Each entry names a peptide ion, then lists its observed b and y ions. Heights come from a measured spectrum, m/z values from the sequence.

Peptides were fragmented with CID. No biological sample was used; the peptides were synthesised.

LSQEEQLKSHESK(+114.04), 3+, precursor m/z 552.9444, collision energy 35
201.123, int 5.00 b2;
261.156, int 2.00 y1;
348.188, int 2.00 y2;
415.212, int 1.00 y6^2+;
458.225, int 1.00 b4;
471.754, int 1.00 y7^2+;
477.230, int 1.00 y3;
522.272, int 3.00 b9^2+;
590.801, int 2.00 b10^2+;
600.304, int 5.00 y9^2+;
655.323, int 2.00 b11^2+;
664.826, int 12.00 y10^2+;
698.839, int 3.00 b12^2+;
701.321, int 3.00 y5;
715.326, int 4.00 b6;
728.855, int 24.00 y11^2+;
772.371, int 100.00 y12^2+

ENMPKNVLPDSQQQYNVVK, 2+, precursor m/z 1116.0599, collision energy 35
459.293, int 2.00 y4;
512.268, int 1.00 b9^2+;
600.281, int 2.00 b5;
622.356, int 3.00 y5;
714.324, int 1.00 b6;
750.414, int 3.00 y6;
759.402, int 1.00 y13^2+;
805.386, int 1.00 b14^2+;
813.392, int 10.00 b7;
878.473, int 22.00 y7;
880.471, int 3.00 y15^2+;
886.917, int 2.00 b15^2+;
926.476, int 20.00 b8;
928.997, int 43.99 y16^2+;
943.939, int 1.00 b16^2+;
993.473, int 6.00 b17^2+;
994.517, int 10.00 y17^2+;
1006.532, int 3.00 y8;
1023.529, int 2.00 b9;
1043.007, int 11.00 b18^2+;
1051.539, int 13.00 y18^2+;
1093.564, int 39.99 y9;
1138.556, int 10.00 b10;
1208.591, int 3.00 y10;
1305.643, int 100.00 y11;
1353.647, int 2.00 b12;
1418.727, int 34.01 y12;
1481.705, int 2.00 b13;
1517.796, int 10.00 y13;
1609.764, int 2.00 b14;
1631.839, int 10.00 y14;
1772.827, int 1.00 b15

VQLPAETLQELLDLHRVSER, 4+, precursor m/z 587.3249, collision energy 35
228.134, int 8.00 b2;
341.218, int 4.00 b3;
498.939, int 1.00 y12^3+;
506.270, int 2.00 y8^2+;
536.634, int 2.00 y13^3+;
562.812, int 4.00 y9^2+;
570.316, int 4.00 y14^3+;
619.354, int 4.00 y10^2+;
669.360, int 74.02 y17^3+;
683.875, int 6.00 y11^2+;
707.055, int 100.00 y18^3+;
739.398, int 5.00 b7;
747.905, int 9.00 y12^2+;
749.741, int 2.00 y19^3+;
804.447, int 1.00 y13^2+;
854.971, int 2.00 y14^2+;
919.492, int 1.00 y15^2+;
955.010, int 2.00 y16^2+;
1003.537, int 1.00 y17^2+

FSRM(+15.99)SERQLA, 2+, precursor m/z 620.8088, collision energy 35
455.714, int 66.65 b7^2+;
487.299, int 100.00 y4;
519.743, int 33.33 b8^2+;
576.285, int 66.65 b9^2+;
754.319, int 33.33 b6